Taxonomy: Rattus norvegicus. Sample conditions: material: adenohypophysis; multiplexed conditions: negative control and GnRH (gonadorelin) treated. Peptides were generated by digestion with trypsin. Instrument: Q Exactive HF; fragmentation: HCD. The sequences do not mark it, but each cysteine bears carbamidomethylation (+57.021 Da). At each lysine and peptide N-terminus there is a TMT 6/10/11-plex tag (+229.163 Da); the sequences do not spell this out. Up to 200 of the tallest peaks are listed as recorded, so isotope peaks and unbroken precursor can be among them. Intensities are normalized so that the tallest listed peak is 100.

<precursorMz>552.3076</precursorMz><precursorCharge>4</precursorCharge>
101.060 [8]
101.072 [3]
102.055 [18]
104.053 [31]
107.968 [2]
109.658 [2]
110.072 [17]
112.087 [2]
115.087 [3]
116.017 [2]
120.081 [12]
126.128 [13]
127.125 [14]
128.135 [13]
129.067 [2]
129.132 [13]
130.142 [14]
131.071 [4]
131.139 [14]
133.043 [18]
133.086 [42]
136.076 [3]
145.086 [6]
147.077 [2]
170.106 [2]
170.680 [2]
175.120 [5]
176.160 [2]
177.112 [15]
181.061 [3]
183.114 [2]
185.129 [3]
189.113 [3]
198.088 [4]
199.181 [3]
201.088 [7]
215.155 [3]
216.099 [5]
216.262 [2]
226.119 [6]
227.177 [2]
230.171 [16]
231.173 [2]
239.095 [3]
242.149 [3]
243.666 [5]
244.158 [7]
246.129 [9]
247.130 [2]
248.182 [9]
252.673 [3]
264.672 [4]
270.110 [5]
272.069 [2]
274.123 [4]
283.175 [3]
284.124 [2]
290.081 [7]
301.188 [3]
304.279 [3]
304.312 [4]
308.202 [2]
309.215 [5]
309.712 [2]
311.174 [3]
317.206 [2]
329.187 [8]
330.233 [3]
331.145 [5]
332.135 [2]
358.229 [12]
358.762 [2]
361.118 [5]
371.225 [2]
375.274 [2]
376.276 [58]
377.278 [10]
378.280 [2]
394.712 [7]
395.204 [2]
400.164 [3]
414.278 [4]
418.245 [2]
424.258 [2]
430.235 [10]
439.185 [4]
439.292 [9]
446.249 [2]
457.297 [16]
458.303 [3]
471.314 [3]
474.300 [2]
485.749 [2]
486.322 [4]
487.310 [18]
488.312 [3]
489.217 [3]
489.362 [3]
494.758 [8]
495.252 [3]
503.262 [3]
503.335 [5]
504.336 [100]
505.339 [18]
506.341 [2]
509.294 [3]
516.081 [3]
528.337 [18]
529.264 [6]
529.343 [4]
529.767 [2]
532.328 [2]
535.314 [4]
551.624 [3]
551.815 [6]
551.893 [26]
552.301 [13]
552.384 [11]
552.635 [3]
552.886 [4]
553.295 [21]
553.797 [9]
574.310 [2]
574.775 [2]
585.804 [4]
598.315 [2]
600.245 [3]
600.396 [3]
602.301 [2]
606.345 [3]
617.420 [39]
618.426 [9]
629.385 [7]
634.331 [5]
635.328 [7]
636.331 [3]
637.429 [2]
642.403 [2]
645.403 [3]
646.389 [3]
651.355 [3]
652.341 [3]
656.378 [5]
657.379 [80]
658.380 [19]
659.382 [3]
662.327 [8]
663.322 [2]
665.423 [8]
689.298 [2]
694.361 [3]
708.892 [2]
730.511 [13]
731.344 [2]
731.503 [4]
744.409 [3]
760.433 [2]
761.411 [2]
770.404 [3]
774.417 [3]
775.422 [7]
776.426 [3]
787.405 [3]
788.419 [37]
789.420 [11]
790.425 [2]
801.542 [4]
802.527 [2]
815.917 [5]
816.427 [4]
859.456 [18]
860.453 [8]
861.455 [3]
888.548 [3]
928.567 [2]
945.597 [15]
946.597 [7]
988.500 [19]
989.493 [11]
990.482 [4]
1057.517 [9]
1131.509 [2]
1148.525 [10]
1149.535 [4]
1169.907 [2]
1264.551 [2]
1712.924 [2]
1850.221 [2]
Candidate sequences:
* QVAEMAECIGSALIQK (confidence 99%)
Mods: only the fixed ones
Calculated monoisotopic mass: 2205.1903 Da
Mass error: +5.0 ppm
Matched intensity: 61%
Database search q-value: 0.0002
From protein: Long-chain-fatty-acid--CoA ligase 1 (Acsl1, P18163)
Protein positions: 126-141
Taxon: Rattus norvegicus
Residues the ladder does not order: G10-S11
What each peak is: Imm-Q (101.072) | Imm-E (102.055) | Imm-M (104.053) | reporter (126.128) | reporter (127.125) | reporter (128.135) | reporter (129.132) | reporter (130.142) | reporter (131.139) | Imm-C(cam) (133.043) | internal AL (185.129) | internal GSA-18 (198.088) | internal LI-28 (199.181) | internal AE (201.088) | internal GSA (216.099) | internal LI (227.177) | whole tag (230.171) | whole tag 13C (231.173) | internal IQ (242.149) | y2-17^2 (244.158) | internal CI-28 (246.129) | internal CI-28 13C (247.130) | y2^2 (252.673) | internal EC-18 (272.069) | internal CI (274.123) | internal EC (290.081) | y3^2 (309.215) | a1 (330.233) | internal CIG (331.145) | b1 (358.229) | internal AEC (361.118) | y1 (376.276) | y1 13C (377.278) | y1 13C2 (378.280) | b2-18 (439.292) | b2 (457.297) | b2 13C (458.303) | y2-18 (486.322) | y2-17 (487.310) | y2-17 13C (488.312) | y2 (504.336) | y2 13C (505.339) | y2 13C2 (506.341) | b3 (528.337) | b3 13C (529.343) | y3-17 (600.396) | y3 (617.420) | y3 13C (618.426) | a4 (629.385) | b4 (657.379) | b4 13C (658.380) | b4 13C2 (659.382) | y4 (730.511) | b5-18 (770.404) | y12^2 (775.422) | b5 (788.419) | b5 13C (789.420) | b5 13C2 (790.425) | y5 (801.542) | b6 (859.456) | b6 13C (860.453) | b6 13C2 (861.455) | y7-17 (928.567) | y7 (945.597) | y7 13C (946.597) | b7 (988.500) | b8-17 (1131.509) | b8 (1148.525) | b8 13C (1149.535)